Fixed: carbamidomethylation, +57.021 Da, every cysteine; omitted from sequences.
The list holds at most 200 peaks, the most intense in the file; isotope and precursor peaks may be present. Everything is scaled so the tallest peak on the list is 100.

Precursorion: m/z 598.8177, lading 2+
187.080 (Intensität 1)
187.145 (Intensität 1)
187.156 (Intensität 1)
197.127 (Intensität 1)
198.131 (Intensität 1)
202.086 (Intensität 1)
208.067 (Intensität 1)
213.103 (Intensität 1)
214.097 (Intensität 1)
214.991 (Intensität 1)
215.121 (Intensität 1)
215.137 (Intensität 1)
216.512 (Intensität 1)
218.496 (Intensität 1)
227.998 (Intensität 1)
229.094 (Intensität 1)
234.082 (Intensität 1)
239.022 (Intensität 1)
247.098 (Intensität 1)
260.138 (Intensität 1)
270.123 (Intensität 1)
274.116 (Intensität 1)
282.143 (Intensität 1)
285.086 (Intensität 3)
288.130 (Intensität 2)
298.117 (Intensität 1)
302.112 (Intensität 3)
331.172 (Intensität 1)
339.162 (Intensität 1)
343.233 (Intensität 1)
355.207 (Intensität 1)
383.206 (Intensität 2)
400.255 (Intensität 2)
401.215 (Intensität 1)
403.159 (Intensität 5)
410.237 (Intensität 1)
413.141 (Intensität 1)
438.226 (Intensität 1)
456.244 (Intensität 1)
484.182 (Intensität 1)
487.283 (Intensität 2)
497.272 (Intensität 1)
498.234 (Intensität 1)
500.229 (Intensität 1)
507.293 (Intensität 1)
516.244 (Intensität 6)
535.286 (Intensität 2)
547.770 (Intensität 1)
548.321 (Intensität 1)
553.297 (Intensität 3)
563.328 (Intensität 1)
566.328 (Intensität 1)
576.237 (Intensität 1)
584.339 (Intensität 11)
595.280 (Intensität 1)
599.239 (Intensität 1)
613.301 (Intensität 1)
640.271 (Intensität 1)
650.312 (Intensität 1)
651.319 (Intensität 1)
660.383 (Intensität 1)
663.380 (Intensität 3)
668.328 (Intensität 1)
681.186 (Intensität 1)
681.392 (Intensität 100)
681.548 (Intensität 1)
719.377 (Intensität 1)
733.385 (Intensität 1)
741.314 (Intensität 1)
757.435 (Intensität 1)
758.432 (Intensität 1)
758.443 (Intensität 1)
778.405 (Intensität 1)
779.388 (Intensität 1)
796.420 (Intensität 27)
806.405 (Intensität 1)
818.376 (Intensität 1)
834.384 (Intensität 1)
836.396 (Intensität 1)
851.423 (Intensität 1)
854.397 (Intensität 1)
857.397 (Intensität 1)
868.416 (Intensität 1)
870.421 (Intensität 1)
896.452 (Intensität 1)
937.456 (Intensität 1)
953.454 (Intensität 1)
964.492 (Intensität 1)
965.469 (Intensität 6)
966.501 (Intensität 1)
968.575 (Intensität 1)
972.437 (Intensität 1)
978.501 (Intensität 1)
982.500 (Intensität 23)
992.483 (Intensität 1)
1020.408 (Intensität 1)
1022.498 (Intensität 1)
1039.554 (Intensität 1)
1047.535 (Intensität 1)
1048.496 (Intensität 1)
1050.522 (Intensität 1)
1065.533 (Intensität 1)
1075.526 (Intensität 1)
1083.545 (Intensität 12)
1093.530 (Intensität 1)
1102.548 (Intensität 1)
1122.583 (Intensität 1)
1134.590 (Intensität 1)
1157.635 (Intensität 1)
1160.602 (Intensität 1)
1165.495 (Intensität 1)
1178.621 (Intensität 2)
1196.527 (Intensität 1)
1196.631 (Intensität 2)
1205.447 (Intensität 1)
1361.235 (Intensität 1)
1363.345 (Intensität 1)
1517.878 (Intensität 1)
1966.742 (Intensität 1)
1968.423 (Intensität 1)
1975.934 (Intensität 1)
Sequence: ITWDPPSGPVK
P(correct): 99%
Formula: C56H85N13O16; Mass error: -2.4 ppm; Explained intensity: 88%; From protein: Collagen alpha-1(XIV) chain (Col14a1, Q80X19); Location: 848-858; Neutral mass: 1195.621 Da
Identified fragments:
y3	343.23
y4	400.26
y5	487.28
y6	584.34
y7	681.39
y8	796.42
y9	982.50
y10	1083.55
b2	215.14
b3	401.22
b4	516.24
b5	613.30
b8	854.40
b10	1050.52
y6-H2O	566.33
y7-H2O	663.38
y8-H2O	778.41
y8-NH3	779.39
y9-H2O	964.49
y9-NH3	965.47
y10-H2O	1065.53
b2-H2O	197.13
b3-H2O	383.21
b4-H2O	498.23
b8-H2O	836.40
a2	187.15
precursor	1196.63
int WD-CO	274.12
int PPS	282.14
int WD	302.11
int TWD	403.16
int PPSGPV	535.29

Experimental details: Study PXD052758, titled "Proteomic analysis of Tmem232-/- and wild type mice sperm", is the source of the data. The sample material stems from Mus musculus. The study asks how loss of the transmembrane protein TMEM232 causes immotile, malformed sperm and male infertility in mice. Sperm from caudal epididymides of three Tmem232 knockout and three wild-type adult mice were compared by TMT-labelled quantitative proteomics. Experimental condition: material: sperm from caudal epididymis; time: 8 weeks old; multiplexed genotypes: Tmem232 knockout and wild type. enzyme=trypsin. Spectra were acquired on timsTOF Pro. Fragments with a clear isotope pattern were recalculated as singly charged ions.